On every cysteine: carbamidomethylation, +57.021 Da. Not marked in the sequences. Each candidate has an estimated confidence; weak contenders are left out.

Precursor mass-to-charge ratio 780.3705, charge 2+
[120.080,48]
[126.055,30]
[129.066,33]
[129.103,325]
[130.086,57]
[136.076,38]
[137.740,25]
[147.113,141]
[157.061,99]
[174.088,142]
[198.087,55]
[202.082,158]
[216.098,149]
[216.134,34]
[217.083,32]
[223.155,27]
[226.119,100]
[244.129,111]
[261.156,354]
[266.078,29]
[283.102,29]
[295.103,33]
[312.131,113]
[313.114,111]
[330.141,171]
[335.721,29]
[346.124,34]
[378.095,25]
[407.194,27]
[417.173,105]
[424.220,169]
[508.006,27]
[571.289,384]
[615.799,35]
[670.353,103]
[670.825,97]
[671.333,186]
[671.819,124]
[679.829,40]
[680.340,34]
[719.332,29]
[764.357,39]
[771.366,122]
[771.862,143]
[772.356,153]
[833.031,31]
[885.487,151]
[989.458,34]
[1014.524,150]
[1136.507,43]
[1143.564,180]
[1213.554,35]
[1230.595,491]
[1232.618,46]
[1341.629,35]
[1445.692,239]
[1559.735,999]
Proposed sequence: NSQSEESKVFYNK
Match probability: 99%
Formula: C67H102N18O25 | Explained intensity: 83% | Backbone bonds with an ion: 11 of 12 | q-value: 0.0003 | Neutral mass: 1558.726 Da
What each peak is: immonium F (120.080); y1-18 (129.103); y1-17 (130.086); immonium Y (136.076); y1 (147.113); a2 (174.088); int SQ-18 (198.087); b2 (202.082); int SQ (216.098); int SK (216.134); int SE (217.083); y2-17 (244.129); y2 (261.156); b3-18 (312.131); b3-17 (313.114); b3 (330.141); int SEE (346.124); y3-17 (407.194); b4 (417.173); y3 (424.220); y4 (571.289); y10(2+) (615.799); y5 (670.353); y11-18(2+) (670.825); y11(2+) (679.829); parent-18(2+) (771.366); parent-17(2+) (771.862); y7 (885.487); b9 (989.458); y8 (1014.524); b10 (1136.507); y9 (1143.564); y10-17 (1213.554); y10 (1230.595); y11-17 (1341.629); y12 (1445.692); parent (1559.735)

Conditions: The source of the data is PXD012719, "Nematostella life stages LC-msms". Sample: Nematostella vectensis. Digest: trypsin. Measurements were performed with Q Exactive as the instrument. Fragment peaks have been charge-reduced to 1+ wherever their charge could be determined.